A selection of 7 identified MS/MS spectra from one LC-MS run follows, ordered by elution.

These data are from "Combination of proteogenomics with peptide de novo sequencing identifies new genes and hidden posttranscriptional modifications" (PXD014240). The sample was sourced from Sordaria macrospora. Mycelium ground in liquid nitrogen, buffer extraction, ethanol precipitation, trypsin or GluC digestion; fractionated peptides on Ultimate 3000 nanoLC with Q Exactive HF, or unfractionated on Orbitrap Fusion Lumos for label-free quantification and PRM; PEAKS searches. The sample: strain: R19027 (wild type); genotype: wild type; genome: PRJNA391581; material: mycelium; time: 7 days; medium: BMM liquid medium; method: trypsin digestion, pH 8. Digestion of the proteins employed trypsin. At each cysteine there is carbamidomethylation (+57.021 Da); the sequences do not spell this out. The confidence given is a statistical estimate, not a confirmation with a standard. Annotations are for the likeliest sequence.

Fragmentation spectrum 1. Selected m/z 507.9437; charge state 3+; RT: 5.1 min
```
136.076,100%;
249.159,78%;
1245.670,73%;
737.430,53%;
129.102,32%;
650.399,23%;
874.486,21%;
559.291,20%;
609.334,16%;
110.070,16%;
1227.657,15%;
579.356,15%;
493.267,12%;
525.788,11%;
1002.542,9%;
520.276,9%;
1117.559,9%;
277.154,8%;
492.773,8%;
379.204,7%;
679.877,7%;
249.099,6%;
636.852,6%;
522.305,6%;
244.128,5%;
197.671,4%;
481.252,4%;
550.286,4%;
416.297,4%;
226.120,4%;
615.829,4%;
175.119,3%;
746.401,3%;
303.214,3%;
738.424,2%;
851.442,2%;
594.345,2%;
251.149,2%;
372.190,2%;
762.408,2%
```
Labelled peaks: 303.214: y2 +RK | 416.297: y3 +L | 579.356: y4 +Y | 650.399: y5 +A | 737.430: y6 +S | 874.486: y7 +H | 1002.542: y8 +Q | 1117.559: y9 +D | 559.291: y9^2 | 1245.670: y10 +K | 679.877: y11^2 +I | 277.154: b2 +YI | 520.276: b4 +KD | 129.102: y1-18 | 492.773: y8-18^2 | 493.267: y8-17^2 | 550.286: y9-18^2 | 1227.657: y10-18 | 249.159: a2 | 244.128: int KD | 372.190: int KDQ | 110.070: immonium H | 136.076: immonium Y
Rank 1: YIKDQHSAYLRK (prob. 99%)

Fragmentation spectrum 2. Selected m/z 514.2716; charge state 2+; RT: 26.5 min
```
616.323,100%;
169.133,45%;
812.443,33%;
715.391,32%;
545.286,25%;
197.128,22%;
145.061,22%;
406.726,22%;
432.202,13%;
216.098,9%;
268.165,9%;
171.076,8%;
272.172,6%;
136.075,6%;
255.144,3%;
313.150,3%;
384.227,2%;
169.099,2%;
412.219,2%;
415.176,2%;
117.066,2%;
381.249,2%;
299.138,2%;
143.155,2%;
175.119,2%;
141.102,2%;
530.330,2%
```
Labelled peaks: 175.119: y1 +R | 272.172: y2 +P | 432.202: y3 +C | 545.286: y4 +L | 616.323: y5 +A | 715.391: y6 +V | 812.443: y7 +P | 406.726: y7^2 | 145.061: b2 +SG | 216.098: b3 +A | 313.150: b4 +P | 412.219: b5 +V | 255.144: y2-17 | 415.176: y3-17 | 117.066: a2 | 384.227: a5 | 141.102: int AP-28 | 169.099: int AP | 169.133: int PV-28 | 197.128: int PV | 268.165: int APV | 381.249: int PVAL
Rank 1: SGAPVALCPR (prob. 99%)

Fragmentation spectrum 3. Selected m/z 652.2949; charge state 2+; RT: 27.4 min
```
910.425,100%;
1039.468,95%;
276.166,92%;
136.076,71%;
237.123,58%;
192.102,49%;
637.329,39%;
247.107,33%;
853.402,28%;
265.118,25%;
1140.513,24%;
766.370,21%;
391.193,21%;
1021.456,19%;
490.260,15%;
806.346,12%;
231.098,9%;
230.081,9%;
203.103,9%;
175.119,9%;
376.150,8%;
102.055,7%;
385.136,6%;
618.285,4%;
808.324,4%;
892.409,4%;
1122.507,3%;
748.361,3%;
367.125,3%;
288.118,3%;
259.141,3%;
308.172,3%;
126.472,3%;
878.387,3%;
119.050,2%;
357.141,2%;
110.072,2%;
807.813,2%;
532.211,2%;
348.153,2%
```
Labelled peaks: 175.119: y1 +R | 276.166: y2 +T | 391.193: y3 +D | 490.260: y4 +V | 637.329: y5 +F | 766.370: y6 +E | 853.402: y7 +S | 910.425: y8 +G | 1039.468: y9 +E | 1140.513: y10 +T | 265.118: b2 +YT | 259.141: y2-17 | 748.361: y6-18 | 892.409: y8-18 | 1021.456: y9-18 | 1122.507: y10-18 | 247.107: b2-18 | 376.150: b3-18 | 237.123: a2 | 203.103: int TE-28 | 231.098: int TE | 288.118: int TEG | 102.055: immonium E | 136.076: immonium Y
Rank 1: YTEGSEFVDTR (prob. 99%)

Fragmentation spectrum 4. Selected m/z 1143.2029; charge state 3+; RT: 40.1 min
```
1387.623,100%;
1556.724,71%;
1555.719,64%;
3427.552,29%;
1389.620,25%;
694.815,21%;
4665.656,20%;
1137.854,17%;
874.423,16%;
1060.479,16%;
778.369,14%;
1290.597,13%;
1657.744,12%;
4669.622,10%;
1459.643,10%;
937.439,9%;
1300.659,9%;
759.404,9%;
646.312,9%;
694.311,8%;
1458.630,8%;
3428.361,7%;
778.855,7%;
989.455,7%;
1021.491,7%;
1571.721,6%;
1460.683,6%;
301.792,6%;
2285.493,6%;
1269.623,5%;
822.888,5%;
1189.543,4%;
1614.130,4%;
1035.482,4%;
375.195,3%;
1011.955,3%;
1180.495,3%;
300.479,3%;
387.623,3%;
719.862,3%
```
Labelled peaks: 375.195: y3 +AER | 646.312: y6 +AAE | 759.404: y7 +I | 874.423: y8 +D | 989.455: y9 +D | 1060.479: y10 +A | 1189.543: y11 +E | 1290.597: y12 +T | 1387.623: y13 +P | 694.311: y13^2 | 1555.719: y15 +PA | 778.369: y15^2 | 1657.744: y30^2 | 1571.721: b13 | 3427.552: precursor | 1556.724: y15 iso1
Rank 1: IVEEEEEKKEEAQAETPAPTEADDIAAEAER (prob. 90%)

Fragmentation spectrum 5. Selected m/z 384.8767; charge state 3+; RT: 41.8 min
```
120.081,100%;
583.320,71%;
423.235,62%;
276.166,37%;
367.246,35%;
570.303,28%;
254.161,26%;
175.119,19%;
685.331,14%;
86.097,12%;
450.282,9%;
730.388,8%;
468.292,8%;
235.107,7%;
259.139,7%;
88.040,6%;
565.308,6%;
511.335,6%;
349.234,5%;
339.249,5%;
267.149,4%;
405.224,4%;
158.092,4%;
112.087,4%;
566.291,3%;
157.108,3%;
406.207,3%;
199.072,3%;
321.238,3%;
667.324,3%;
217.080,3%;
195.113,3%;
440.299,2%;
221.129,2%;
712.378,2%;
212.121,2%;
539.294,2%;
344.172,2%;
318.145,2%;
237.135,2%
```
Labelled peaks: 175.119: y1 +R | 276.166: y2 +T | 423.235: y3 +F | 212.121: y3^2 | 570.303: y4 +F | 685.331: y5 +D | 254.161: b2 +RP | 367.246: b3 +L | 468.292: b4 +T | 583.320: b5 +D | 730.388: b6 +F | 157.108: y1-18 | 158.092: y1-17 | 259.139: y2-17 | 405.224: y3-18 | 406.207: y3-17 | 667.324: y5-18 | 237.135: b2-17 | 349.234: b3-18 | 450.282: b4-18 | 565.308: b5-18 | 566.291: b5-17 | 712.378: b6-18 | 339.249: a3 | 440.299: a4 | 199.072: int TD-18 | 217.080: int TD | 86.097: immonium L/I | 88.040: immonium D | 112.087: immonium R-17 | 120.081: immonium F
Rank 1: RPLTDFFTR (prob. 99%)

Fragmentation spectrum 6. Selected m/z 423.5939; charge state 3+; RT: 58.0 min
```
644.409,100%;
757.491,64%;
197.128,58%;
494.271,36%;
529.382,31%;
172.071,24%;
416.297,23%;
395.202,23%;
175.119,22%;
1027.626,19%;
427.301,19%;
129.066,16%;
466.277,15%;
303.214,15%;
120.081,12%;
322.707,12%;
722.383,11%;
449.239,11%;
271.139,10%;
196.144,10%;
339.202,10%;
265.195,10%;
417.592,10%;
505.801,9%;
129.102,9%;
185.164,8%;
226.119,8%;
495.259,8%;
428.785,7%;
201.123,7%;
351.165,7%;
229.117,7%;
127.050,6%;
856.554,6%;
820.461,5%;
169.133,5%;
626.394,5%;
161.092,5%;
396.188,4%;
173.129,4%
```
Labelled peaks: 175.119: y1 +R | 303.214: y2 +K | 416.297: y3 +I | 529.382: y4 +L | 265.195: y4^2 | 644.409: y5 +D | 322.707: y5^2 | 757.491: y6 +L | 856.554: y7 +V | 428.785: y7^2 | 1027.626: y9 +GN | 626.394: y5-18 | 505.801: y9-17^2 | 395.202: b4-18 | 396.188: b4-17 | 494.271: b5-18 | 495.259: b5-17 | 722.383: b7-18 | 417.592: precursor-18^3 | 172.071: int GN | 201.123: int LD-28 | 229.117: int LD | 271.139: int GNV
Rank 1: QIGNVLDLIKR (prob. 99%)

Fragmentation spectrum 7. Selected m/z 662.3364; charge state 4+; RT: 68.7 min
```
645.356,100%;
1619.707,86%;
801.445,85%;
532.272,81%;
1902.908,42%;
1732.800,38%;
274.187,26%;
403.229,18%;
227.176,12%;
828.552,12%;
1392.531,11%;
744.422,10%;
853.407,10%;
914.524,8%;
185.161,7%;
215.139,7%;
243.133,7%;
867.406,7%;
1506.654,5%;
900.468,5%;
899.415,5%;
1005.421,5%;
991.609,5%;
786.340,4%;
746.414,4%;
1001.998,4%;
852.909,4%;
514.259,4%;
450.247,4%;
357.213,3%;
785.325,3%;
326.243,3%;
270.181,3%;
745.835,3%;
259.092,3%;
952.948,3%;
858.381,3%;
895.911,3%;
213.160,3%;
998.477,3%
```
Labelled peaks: 274.187: y2 +VR | 403.229: y3 +E | 532.272: y4 +E | 645.356: y5 +I | 744.422: y6 +V | 801.445: y7 +G | 914.524: y8 +L | 357.213: b3 +VKE | 745.835: b12^2 | 1619.707: b13 +E | 1732.800: b14 +I | 1902.908: b16 +LG | 514.259: y4-18 | 858.381: b14-17^2 | 213.160: int VI | 215.139: int EI-28 | 227.176: int IL | 243.133: int EI | 259.092: int EE | 270.181: int LGV
Rank 1: VKEEEFANEREEEILGVIEEVR (prob. 90%)